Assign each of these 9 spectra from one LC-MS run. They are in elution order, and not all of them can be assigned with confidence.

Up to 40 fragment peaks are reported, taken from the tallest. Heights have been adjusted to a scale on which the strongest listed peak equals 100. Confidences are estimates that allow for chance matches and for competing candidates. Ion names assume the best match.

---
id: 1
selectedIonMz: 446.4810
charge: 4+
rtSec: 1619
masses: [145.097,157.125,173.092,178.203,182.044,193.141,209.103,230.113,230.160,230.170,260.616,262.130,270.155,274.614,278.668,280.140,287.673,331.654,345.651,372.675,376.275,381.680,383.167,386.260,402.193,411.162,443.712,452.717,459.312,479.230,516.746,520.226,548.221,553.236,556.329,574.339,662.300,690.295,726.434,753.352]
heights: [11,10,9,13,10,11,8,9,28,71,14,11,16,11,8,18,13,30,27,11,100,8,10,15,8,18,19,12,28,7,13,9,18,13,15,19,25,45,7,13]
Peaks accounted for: {"376.275": "y1 +K[TMT6plex]", "280.140": "b3 +AAH", "553.236": "b6 +SEG", "690.295": "b7 +H", "345.651": "b7(2+)", "402.193": "b8(2+) +I", "452.717": "b9(2+) +T", "516.746": "b11(2+) +AG", "459.312": "y2-CH4SO", "574.339": "y3-CH4SO", "262.130": "b3-H2O", "443.712": "b9-H2O(2+)", "479.230": "b10-H2O(2+)", "662.300": "a7", "230.113": "int. TAG", "411.162": "int. HSEG", "230.170": "whole tag"}
Top candidate: AAHSEGHITAGLDM[Oxidation]K[TMT6plex]
Reliability: 0.99
Other possibilities: none close
Bonds covered: 7 of 14; From protein: T-complex protein 1 subunit beta (Cct2, P80314); Measured neutral mass: 1781.895 Da; Order not fixed by the main ion series: A1-H3, S4-G6, A10-G11, L12-M14

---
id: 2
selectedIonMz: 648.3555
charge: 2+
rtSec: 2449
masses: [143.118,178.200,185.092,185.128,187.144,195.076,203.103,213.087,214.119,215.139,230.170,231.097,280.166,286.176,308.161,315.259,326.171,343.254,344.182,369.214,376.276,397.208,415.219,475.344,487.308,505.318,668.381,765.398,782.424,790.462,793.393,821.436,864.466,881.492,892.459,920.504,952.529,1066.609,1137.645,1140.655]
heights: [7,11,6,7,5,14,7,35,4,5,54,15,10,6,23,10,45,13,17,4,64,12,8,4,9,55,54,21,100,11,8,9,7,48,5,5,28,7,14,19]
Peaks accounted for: {"376.276": "y1 +K[TMT6plex]", "505.318": "y2 +E", "668.381": "y3 +Y", "782.424": "y4 +N", "881.492": "y5 +V", "952.529": "y6 +A", "231.097": "b2 +ET", "344.182": "b3 +L", "415.219": "b4 +A", "487.308": "y2-H2O", "765.398": "y4-NH3", "864.466": "y5-NH3", "213.087": "b2-H2O", "326.171": "b3-H2O", "397.208": "b4-H2O", "203.103": "a2", "185.128": "int. LA", "187.144": "int. TL-CO", "214.119": "int. VN", "215.139": "int. TL", "286.176": "int. TLA", "230.170": "whole tag"}
Top candidate: ETLAVNYEK[TMT6plex]
Reliability: 0.99
Other possibilities: none close
Bonds covered: 7 of 8; From protein: Coiled-coil domain-containing protein 6 (Ccdc6, D3YZP9); Measured neutral mass: 1294.696 Da; Order not fixed by the main ion series: E1-T2

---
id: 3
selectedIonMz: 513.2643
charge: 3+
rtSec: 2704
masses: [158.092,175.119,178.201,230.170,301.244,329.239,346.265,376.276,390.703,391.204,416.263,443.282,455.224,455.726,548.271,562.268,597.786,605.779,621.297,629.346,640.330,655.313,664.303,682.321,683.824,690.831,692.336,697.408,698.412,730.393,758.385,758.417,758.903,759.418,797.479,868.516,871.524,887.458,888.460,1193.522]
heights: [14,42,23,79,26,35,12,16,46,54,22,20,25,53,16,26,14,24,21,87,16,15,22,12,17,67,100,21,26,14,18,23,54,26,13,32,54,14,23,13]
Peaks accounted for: {"175.119": "y1 +R", "416.263": "y4 +ALG", "758.417": "y8", "455.224": "y9(2+) +E[Cation:Na]", "329.239": "b1 +[TMT6plex]-V", "443.282": "b2 +N", "629.346": "b4 +AD", "158.092": "y1-NH3", "301.244": "a1", "230.170": "whole tag"}
Top candidate: [TMT6plex]-VNADEVGGEALGR, carrying a sodium ion in place of a proton (+21.982 Da) at an undetermined site
Reliability: 0.90
Other possibilities: none close
Measured neutral mass: 1536.771 Da

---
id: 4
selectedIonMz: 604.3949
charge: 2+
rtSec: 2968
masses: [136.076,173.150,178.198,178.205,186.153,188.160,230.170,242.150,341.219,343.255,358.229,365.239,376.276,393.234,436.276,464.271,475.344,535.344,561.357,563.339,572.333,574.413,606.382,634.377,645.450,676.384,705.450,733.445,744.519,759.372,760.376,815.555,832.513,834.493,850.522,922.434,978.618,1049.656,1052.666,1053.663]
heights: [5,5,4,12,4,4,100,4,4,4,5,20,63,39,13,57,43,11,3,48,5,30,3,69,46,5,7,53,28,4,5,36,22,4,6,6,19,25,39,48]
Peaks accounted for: {"376.276": "y1 +K[TMT6plex]", "475.344": "y2 +V", "574.413": "y3 +V", "645.450": "y4 +A", "744.519": "y5 +V", "815.555": "y6 +A", "393.234": "b1 +[TMT6plex]-Y", "464.271": "b2 +A", "563.339": "b3 +V", "634.377": "b4 +A", "733.445": "b5 +V", "832.513": "b6 +V", "365.239": "a1", "436.276": "a2", "535.344": "a3", "606.382": "a4", "705.450": "a5", "242.150": "int. AVA", "341.219": "int. AVAV", "136.076": "imm Y", "230.170": "whole tag"}
Top candidate: [TMT6plex]-YAVAVVK[TMT6plex]
Reliability: 0.99
Other possibilities: none close
Bonds covered: 6 of 6; Measured neutral mass: 1206.775 Da; Order not fixed by the main ion series: none

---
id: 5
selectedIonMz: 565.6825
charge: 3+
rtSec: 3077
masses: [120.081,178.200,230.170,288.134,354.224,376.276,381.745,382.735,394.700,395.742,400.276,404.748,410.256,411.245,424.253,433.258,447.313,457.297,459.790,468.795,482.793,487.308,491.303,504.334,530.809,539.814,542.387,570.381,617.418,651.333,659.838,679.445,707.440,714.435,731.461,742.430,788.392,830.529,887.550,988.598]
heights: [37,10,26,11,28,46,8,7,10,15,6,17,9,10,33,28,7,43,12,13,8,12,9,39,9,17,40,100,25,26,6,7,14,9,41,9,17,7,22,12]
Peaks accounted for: {"376.276": "y1 +K[TMT6plex]", "504.334": "y2 +Q", "617.418": "y3 +L", "731.461": "y4 +N", "830.529": "y5 +V", "887.550": "y6 +G", "988.598": "y7 +T", "400.276": "b2 +[TMT6plex]-GL", "457.297": "b3 +G", "570.381": "b4 +I", "707.440": "b5 +H", "354.224": "b5(2+)", "404.748": "b6(2+) +T", "433.258": "b7(2+) +G", "482.793": "b8(2+) +V", "539.814": "b9(2+) +N", "487.308": "y2-NH3", "714.435": "y4-NH3", "395.742": "b6-H2O(2+)", "424.253": "b7-H2O(2+)", "530.809": "b9-H2O(2+)", "542.387": "a4", "679.445": "a5", "230.170": "whole tag"}
Top candidate: [TMT6plex]-GLGIHTGVNLQK[TMT6plex]
Reliability: 0.99
Other possibilities: none close
Bonds covered: 10 of 11; From protein: Hydroxymethylglutaryl-CoA lyase, mitochondrial (Hmgcl, P38060); Measured neutral mass: 1694.026 Da; Order not fixed by the main ion series: G1-L2

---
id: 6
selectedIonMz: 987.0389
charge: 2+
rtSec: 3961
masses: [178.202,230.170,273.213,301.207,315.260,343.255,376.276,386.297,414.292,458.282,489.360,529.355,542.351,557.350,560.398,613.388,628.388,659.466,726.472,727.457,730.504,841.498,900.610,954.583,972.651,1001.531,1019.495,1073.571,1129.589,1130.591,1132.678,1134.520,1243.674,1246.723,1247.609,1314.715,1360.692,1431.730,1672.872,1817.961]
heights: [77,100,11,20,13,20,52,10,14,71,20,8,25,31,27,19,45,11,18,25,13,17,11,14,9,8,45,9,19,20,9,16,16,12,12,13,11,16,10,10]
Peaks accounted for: {"1019.495": "y10", "1134.520": "y11 +D", "1247.609": "y12 +I", "1360.692": "y13 +L", "1431.730": "y14 +A", "1672.872": "y16 +LQ", "301.207": "b1 +[TMT6plex]-A", "414.292": "b2 +L", "542.351": "b3 +Q", "613.388": "b4 +A", "726.472": "b5 +L", "954.583": "b7 +ID", "273.213": "a1", "386.297": "a2", "230.170": "whole tag"}
Top candidate: [TMT6plex]-ALQALIDSC[Carbamidomethyl]ASPASLAR
Reliability: 0.90
Other possibilities: none close
Bonds covered: 7 of 16; Measured neutral mass: 1972.063 Da; Order not fixed by the main ion series: S8-R17

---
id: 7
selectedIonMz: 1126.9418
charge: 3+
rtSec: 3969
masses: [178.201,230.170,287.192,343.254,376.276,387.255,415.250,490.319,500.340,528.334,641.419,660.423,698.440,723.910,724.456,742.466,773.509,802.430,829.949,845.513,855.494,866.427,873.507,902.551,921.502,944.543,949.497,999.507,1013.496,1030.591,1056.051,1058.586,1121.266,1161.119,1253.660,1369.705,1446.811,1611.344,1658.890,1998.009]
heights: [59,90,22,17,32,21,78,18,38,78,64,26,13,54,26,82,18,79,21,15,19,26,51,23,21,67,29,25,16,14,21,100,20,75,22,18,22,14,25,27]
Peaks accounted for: {"376.276": "y1 +K[TMT6plex]", "490.319": "y2 +N", "660.423": "y4 +GL", "773.509": "y5 +L", "387.255": "y5(2+)", "902.551": "y6 +E", "1446.811": "y11", "723.910": "y11(2+)", "1658.890": "y13 +PD", "829.949": "y13(2+)", "1998.009": "y18", "999.507": "y18(2+)", "1056.051": "y19(2+) +I", "1161.119": "y21(2+) +PI", "1253.660": "y23(2+) +AN", "1369.705": "y25(2+) +TM", "287.192": "b1 +[TMT6plex]-G", "415.250": "b2 +Q", "528.334": "b3 +I", "641.419": "b4 +L", "742.466": "b5 +T", "873.507": "b6 +M", "944.543": "b7 +A", "1058.586": "b8 +N", "724.456": "b5-H2O", "855.494": "b6-H2O", "500.340": "a3", "845.513": "a6", "1030.591": "a8", "1121.266": "precursor-NH3(3+)", "230.170": "whole tag"}
Top candidate: [TMT6plex]-GQILTMANPIIGN[Ammonia-loss]GGAPDTTARDELGLNK[TMT6plex]
Reliability: 0.70
Other possibilities: other (0.30)
Measured neutral mass: 3377.804 Da

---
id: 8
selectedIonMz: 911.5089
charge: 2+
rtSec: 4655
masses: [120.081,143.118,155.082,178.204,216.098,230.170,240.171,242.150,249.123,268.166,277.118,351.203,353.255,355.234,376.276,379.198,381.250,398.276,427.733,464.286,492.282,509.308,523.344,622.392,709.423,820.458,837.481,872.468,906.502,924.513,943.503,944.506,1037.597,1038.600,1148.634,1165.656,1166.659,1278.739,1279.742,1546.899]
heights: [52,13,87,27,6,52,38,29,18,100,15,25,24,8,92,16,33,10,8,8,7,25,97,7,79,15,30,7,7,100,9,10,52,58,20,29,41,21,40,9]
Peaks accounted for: {"376.276": "y1 +K[TMT6plex]", "523.344": "y2 +F", "709.423": "y3 +W", "837.481": "y4 +Q", "924.513": "y5 +S", "1037.597": "y6 +L", "1165.656": "y7 +Q", "1278.739": "y8 +L", "277.118": "b2 +FE", "820.458": "y4-NH3", "906.502": "y5-H2O", "1148.634": "y7-NH3", "249.123": "a2", "155.082": "int. PG", "216.098": "int. SQ", "242.150": "int. LQ", "268.166": "int. PGI", "355.234": "int. ILQ", "381.250": "int. PGIL", "509.308": "int. PGILQ", "622.392": "int. PGILQL", "120.081": "imm F", "230.170": "whole tag", "1038.600": "y6 13C", "1166.659": "y7 13C"}
Top candidate: FEPGILQLSQWFK[TMT6plex]
Reliability: 0.99
Other possibilities: none close
Bonds covered: 9 of 12; From protein: Prostaglandin reductase 2 (Ptgr2, Q8VDQ1); Measured neutral mass: 1821.003 Da; Order not fixed by the main ion series: F1-E2, P3-I5

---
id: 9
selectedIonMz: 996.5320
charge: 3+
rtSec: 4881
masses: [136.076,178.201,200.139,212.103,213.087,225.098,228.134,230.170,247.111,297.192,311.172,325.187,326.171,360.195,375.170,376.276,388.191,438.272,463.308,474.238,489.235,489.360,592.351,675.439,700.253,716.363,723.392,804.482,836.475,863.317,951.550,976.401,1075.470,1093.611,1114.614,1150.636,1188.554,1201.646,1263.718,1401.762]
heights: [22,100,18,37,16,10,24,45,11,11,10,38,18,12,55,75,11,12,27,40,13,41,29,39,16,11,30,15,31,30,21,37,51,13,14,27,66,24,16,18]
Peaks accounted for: {"376.276": "y1 +K[TMT6plex]", "489.360": "y2 +L", "675.439": "y3 +W", "804.482": "y4 +E", "951.550": "y5 +F", "1114.614": "y6 +Y", "1201.646": "y7 +S", "1401.762": "y9 +TV", "228.134": "b2 +NI", "375.170": "b3 +M[Oxidation]", "474.238": "b4 +V", "311.172": "b3-CH4SO", "200.139": "a2", "326.171": "int. IPD", "360.195": "int. IM[Oxidation]V", "489.235": "int. PDLY", "716.363": "int. PDLYLN", "136.076": "imm Y", "230.170": "whole tag"}
Top candidate: NIM[Oxidation]VIPDLYLNAGGVTVSYFEWLK[TMT6plex]
Reliability: 0.90
Other possibilities: none close
Bonds covered: 11 of 23; From protein: Glutamate dehydrogenase 1, mitochondrial (Glud1, P26443); Measured neutral mass: 2986.574 Da; Order not fixed by the main ion series: N1-I2, I5-V15, T16-V17

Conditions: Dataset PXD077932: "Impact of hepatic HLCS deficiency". organism=Mus musculus. Sample conditions: run type: fraction series; material: liver; genotype: Hlcs floxed; time: 24 h fasted; tmt mix: eGFP-injected control and iCre-injected Hlcs liver knockout; fraction: 11. Digested with trypsin. MS instrument: Orbitrap Fusion Lumos | fragmentation: HCD.